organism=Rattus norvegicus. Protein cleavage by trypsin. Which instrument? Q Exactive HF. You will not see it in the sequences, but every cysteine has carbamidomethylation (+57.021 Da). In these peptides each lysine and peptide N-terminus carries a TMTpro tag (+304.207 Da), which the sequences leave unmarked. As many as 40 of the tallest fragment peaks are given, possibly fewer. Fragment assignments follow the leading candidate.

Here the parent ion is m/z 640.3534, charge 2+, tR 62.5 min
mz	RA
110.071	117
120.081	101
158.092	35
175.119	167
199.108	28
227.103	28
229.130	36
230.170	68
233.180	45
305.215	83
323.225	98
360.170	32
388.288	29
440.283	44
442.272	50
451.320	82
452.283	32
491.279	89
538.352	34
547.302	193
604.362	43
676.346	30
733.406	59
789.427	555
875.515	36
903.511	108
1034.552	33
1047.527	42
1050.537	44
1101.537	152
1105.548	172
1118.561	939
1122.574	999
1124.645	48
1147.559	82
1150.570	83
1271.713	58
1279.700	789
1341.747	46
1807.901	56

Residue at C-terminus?
Arginine (R).

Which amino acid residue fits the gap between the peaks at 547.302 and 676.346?
Observed difference: 129.044. Matching residue: glutamate (E). Residue mass: 129.043.

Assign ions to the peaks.
mz,ion
1279.700,precursor
789.427,y7
547.302,y5
175.119,y1
903.511,b6
491.279,b2
305.215,cleaved tag
733.406,b4
604.362,b3
875.515,a6
229.130,y2-NH3
158.092,y1-NH3
1034.552,b7
360.170,y3-NH3
676.346,y6

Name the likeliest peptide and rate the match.
- ADIEGLMAR 99%

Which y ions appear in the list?
y1, y5, y6 and y7.

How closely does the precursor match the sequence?
Calculation gives m/z 640.3536, hence an error of -0.3 ppm.